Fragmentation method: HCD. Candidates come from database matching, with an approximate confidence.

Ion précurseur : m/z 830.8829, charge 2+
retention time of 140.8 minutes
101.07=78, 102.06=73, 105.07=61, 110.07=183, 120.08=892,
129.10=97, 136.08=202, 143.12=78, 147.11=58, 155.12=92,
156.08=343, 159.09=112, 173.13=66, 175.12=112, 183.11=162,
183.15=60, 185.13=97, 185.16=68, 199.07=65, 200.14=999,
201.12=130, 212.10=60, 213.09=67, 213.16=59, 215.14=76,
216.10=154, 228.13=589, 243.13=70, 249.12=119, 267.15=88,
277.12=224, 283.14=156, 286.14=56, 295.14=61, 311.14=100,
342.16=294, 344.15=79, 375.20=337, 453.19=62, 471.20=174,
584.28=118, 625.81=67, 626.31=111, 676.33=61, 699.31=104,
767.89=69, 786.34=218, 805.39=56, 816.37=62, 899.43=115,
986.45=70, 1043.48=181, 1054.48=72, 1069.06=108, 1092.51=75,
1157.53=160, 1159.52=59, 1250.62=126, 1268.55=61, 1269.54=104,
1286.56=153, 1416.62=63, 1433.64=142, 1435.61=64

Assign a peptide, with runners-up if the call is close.
NLFENGSLSDIEWH - secure

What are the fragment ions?
156.08: y1, 342.16: y2, 471.20: y3, 584.28: y4, 699.31: y5, 786.34: y6, 899.43: y7, 986.45: y8, 1043.48: y9, 1157.53: y10, 1286.56: y11, 1433.64: y12, 228.13: b2, 375.20: b3, 453.19: y3-H2O, 1268.55: y11-H2O, 1269.54: y11-NH3, 1416.62: y12-NH3, 200.14: a2, 173.13: int. SL-CO, 183.11: int. SL-H2O, 201.12: int. SL, 215.14: int. IE-CO, 243.13: int. IE, 249.12: int. FE-CO, 277.12: int. FE, 102.06: E immonium, 110.07: H immonium, 120.08: F immonium, 159.09: W immonium

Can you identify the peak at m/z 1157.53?
The ion y10 gives the peak at m/z 1157.53; it corresponds to the last 10 residues (NGSLSDIEWH), charge 1+.